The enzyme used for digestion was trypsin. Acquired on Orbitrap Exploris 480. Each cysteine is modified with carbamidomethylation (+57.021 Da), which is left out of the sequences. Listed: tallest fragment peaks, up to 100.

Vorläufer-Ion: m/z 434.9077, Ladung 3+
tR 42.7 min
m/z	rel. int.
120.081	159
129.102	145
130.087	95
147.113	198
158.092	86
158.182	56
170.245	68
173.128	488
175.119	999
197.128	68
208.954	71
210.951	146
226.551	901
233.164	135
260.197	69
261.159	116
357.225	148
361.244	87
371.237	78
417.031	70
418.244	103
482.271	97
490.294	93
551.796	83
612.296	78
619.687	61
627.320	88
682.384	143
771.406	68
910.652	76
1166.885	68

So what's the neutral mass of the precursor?
From (m/z − 1.00728) × 3 we get 1301.701 Da.

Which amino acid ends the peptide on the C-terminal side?
Lysine, written K.

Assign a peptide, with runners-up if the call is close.
- SIRPLDMETIK - 99%

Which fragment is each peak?
129.10	y1-H2O
130.09	y1-NH3
147.11	y1
173.13	a2
260.20	y2
357.23	b3
361.24	y3
482.27	int RPLD
551.80	y9(2+)
682.38	b6

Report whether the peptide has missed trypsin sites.
Missed cleavages: none.

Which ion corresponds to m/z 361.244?
The ion y3 gives the peak at m/z 361.244; it corresponds to the last 3 residues (TIK), charge 1+.